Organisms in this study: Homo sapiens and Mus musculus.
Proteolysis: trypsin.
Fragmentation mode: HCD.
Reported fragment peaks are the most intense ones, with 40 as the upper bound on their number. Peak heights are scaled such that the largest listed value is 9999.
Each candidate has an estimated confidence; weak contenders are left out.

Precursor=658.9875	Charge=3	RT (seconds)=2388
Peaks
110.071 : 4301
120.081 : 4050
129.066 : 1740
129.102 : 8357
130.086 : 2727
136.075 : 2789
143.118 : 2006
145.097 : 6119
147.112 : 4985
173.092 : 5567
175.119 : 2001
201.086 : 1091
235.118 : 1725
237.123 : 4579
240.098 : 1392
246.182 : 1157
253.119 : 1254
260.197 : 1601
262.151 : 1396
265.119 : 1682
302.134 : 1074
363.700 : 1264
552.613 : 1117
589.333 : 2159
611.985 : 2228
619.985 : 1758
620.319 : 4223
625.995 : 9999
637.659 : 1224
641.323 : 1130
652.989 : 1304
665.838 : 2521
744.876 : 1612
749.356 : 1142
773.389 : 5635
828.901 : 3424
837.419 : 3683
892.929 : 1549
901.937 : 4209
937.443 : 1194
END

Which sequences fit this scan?
TAEQGGTPTRYYFENLK
P(correct): 99%

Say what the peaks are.
147.112 = y1 | 260.197 = y2 | 665.838 = y10(2+) | 744.876 = y12(2+) | 773.389 = y13(2+) | 837.419 = y14(2+) | 901.937 = y15(2+) | 173.092 = b2 | 302.134 = b3 | 129.102 = y1-H2O | 130.086 = y1-NH3 | 828.901 = y14-NH3(2+) | 892.929 = y15-H2O(2+) | 145.097 = a2 | 652.989 = parent-H2O(3+) | 201.086 = internal AE | 120.081 = imm(F) | 136.075 = imm(Y)

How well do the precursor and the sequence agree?
Against the calculated m/z of 658.9900, the error is -3.9 ppm.

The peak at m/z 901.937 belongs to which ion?
m/z: 901.937 | Ion: y15(2+) | Description: the last 15 residues (EQGGTPTRYYFENLK), charge 2+